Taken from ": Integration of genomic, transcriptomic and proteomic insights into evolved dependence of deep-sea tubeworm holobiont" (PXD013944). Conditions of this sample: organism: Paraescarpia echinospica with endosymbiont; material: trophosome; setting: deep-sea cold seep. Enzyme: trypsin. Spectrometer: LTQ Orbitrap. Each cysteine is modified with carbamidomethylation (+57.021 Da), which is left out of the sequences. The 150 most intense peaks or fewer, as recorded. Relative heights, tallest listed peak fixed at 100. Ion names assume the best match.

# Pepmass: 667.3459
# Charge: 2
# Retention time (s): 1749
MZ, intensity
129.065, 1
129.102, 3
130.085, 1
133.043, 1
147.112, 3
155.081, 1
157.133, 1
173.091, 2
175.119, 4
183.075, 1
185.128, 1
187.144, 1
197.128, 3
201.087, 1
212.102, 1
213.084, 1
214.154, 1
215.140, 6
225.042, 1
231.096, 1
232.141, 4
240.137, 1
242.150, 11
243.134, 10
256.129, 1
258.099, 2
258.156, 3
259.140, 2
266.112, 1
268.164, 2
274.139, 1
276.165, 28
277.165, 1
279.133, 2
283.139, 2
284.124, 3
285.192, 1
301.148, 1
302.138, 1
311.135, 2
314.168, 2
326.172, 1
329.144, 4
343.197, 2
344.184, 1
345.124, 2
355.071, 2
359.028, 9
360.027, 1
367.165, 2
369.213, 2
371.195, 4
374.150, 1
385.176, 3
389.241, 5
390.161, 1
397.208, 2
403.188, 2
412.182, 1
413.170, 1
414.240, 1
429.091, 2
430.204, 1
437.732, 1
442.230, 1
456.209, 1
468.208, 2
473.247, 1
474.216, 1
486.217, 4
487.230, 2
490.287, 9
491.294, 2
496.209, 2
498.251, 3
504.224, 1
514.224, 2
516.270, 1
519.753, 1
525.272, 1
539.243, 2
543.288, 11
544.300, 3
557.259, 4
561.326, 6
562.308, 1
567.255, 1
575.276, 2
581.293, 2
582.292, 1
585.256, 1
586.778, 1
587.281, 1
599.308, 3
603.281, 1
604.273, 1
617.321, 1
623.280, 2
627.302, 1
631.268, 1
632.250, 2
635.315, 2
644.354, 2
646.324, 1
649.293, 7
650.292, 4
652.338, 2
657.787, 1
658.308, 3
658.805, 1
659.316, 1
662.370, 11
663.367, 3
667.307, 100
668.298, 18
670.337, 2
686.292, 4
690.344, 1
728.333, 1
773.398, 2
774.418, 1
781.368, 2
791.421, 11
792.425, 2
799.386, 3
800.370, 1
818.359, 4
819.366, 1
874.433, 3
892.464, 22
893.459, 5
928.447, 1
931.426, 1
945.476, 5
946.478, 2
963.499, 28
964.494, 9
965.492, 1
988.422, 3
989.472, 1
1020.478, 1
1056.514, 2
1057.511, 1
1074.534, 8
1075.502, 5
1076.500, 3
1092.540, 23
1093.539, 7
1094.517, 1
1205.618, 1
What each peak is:
147.112: y1 +K
389.241: y3 +IE
490.287: y4 +T
561.326: y5 +A
662.370: y6 +T
791.421: y7 +E
892.464: y8 +T
963.499: y9 +A
1092.540: y10 +Q(deam)
1205.618: y11 +I
129.065: b2 +GA
242.150: b3 +I
371.195: b4 +Q(deam)
442.230: b5 +A
543.288: b6 +T
129.102: y1-H2O
130.085: y1-NH3
544.300: y5-NH3
644.354: y6-H2O
773.398: y7-H2O
437.732: y8-H2O 2+
945.476: y9-H2O
473.247: y9-H2O 2+
1074.534: y10-H2O
1075.502: y10-NH3
525.272: b6-H2O
214.154: a3
343.197: a4
155.081: int(AT-H2O)
157.133: int(AI-CO)
173.091: int(AT)
185.128: int(AI)
187.144: int(TI-CO)
197.128: int(TI-H2O)
201.087: int(Q(deam)A)
215.140: int(TI)
231.096: int(TE)
243.134: int(IQ(deam))
256.129: int(TAT-H2O)
274.139: int(TAT)
326.172: int(TIE-H2O)
344.184: int(TIE)
491.294: y4 13C
663.367: y6 13C
792.425: y7 13C
946.478: y9-H2O 13C
964.494: y9 13C
965.492: y9 13C2
1076.500: y10-NH3 13C
1093.539: y10 13C
Peptide: GAIQ(deam)ATETATIEK, secure
Monoisotopic mass: 1332.6773 Da; Precursor mass error: -0.0 ppm; Precursor neutral mass: 1332.677 Da; Residues whose order the peaks leave open: G1-A2, I11-E12